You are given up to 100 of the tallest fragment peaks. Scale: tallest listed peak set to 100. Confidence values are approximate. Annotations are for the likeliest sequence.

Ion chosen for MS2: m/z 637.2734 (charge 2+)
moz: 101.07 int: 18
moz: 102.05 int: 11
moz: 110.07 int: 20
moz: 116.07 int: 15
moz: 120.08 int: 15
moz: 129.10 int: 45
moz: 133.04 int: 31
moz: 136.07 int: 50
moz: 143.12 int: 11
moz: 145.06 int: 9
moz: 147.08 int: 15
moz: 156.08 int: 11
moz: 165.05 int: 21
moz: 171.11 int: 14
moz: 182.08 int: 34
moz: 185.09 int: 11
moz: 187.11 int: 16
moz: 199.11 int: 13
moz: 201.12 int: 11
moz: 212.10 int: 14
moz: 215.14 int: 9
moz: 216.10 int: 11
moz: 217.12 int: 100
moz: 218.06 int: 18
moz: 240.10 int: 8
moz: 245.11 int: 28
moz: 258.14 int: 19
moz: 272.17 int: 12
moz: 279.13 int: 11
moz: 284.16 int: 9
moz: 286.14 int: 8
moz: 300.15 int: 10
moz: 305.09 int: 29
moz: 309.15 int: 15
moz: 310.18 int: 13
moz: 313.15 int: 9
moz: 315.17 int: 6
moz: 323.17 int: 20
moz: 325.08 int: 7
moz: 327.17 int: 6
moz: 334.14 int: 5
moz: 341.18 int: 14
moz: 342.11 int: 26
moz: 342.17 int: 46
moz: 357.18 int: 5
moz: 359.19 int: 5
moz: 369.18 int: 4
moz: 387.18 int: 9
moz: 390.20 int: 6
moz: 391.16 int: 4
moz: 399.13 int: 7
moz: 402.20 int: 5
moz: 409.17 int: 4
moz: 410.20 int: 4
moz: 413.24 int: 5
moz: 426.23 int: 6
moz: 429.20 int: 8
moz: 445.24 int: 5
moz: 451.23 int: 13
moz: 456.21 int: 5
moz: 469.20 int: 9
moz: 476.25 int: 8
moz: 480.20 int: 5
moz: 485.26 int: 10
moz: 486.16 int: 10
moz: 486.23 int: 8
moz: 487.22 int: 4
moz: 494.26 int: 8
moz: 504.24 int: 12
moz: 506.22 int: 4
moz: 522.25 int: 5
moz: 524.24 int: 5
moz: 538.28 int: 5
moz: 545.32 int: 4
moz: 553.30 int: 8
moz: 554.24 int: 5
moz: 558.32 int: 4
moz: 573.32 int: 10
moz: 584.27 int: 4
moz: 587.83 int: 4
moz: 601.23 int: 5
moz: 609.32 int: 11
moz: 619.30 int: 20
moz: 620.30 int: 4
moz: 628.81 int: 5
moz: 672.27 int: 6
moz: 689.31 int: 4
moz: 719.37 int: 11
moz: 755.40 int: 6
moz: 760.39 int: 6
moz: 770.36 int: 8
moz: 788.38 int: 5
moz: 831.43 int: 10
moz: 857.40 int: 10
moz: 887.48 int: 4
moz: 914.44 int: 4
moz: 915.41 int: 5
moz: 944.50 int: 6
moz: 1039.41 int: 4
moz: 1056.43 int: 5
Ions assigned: y1 182.08; y2 342.11; y3 399.13; y4 486.16; y6 672.27; b2 145.06; b3 258.14; b4 387.18; b7 689.31; b8 788.38; b4-H2O 369.18; b5-H2O 456.21; b8-H2O 770.36; b9-H2O 857.40; b10-NH3 915.41; a4 359.19; immonium Q 101.07; immonium E 102.05; immonium C(cam) 133.04; immonium Y 136.07
Suggested sequence: SGLESQSVSGC(cam)Y, secure, 99%
Chemical formula: C51H80N14O22S | Calculated monoisotopic mass: 1272.5292 Da | Cleavages seen: 9 of 11 | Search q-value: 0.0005 | Species: Mus musculus | Neutral mass: 1272.532 Da

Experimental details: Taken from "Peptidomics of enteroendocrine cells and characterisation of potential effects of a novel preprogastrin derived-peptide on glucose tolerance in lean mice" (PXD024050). Sample species: Mus musculus. FACS-sorted cells or tissue homogenised in 6 M guanidine HCl, 80% acetonitrile precipitation, HLB µElution SPE, reduction and alkylation; nano-flow LC-MS/MS on Q Exactive Plus, data-dependent acquisition, PEAKS identification. The experiment did not involve protease digestion of the sample.